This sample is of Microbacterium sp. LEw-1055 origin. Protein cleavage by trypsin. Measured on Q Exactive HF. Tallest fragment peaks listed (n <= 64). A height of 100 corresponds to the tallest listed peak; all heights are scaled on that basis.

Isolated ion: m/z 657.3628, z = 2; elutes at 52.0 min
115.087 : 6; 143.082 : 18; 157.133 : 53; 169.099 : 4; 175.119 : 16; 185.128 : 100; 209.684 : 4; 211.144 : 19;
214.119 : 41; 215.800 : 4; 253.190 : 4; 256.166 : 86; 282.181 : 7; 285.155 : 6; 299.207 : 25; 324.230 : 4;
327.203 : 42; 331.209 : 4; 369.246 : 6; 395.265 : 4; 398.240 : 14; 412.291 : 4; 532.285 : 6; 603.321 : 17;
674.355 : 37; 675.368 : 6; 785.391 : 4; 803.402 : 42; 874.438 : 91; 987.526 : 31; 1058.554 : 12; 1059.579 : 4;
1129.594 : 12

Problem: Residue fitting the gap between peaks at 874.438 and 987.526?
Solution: gap=113.088; residue=leucine or isoleucine (L/I); residue mass=113.084

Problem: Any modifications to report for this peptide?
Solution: Modifications to report: none.

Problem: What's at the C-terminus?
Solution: Arginine (R)

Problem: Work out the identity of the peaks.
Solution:
ion	m/z
y1	175.119
y3	331.209
y5	532.285
y6	603.321
y7	674.355
y8	803.402
y9	874.438
y10	987.526
y11	1058.554
y12	1129.594
b2	185.128
b3	256.166
b4	327.203
y8-H2O	785.391
a2	157.133
a4	299.207
int AA-CO	115.087
int AA	143.082
int AAA	214.119

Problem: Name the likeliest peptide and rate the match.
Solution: IAAALAEAANSGVR 99%

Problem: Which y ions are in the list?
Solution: y1, y3, y5, y6, y7, y8, y9, y10, y11 and y12.

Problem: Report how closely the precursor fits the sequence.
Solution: +0.9 ppm, based on a calculated m/z of 657.3622.

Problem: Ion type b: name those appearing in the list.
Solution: b2, b3 and b4.

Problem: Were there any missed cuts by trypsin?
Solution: Zero.